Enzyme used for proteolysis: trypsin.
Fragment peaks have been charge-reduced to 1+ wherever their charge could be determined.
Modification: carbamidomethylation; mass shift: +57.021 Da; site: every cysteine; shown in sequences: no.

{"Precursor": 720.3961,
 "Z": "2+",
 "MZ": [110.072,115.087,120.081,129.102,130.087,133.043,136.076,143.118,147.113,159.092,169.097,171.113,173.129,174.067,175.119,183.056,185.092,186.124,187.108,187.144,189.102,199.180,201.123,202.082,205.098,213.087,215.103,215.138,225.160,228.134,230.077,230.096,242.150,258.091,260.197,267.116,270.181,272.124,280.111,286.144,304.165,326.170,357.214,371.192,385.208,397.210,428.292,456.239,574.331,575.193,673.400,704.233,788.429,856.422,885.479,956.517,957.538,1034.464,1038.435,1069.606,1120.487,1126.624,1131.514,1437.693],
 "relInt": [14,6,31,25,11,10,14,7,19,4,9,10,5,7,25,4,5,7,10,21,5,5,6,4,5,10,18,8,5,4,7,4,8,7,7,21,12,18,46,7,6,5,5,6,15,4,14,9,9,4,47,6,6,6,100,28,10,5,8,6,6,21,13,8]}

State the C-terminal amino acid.
R, arginine.

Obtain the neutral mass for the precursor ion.
The calculation (m/z − 1.00728) × 2 returns 1438.778 Da.

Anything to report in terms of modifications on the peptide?
Modifications to report: none.

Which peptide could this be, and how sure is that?
VDVGLAPDVGTLQR
Reliability: 0.99

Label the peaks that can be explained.
y8: 885.48
y6: 673.40
y9: 956.52
y1: 175.12
y11: 1126.62
b2: 215.10
internal-DVG: 272.12
internal-DVGL: 385.21
internal-VGL: 270.18
a2: 187.11
y5: 574.33
internal-GLA: 242.15
y10: 1069.61
b4: 371.19
y7: 788.43
internal-LAPD: 397.21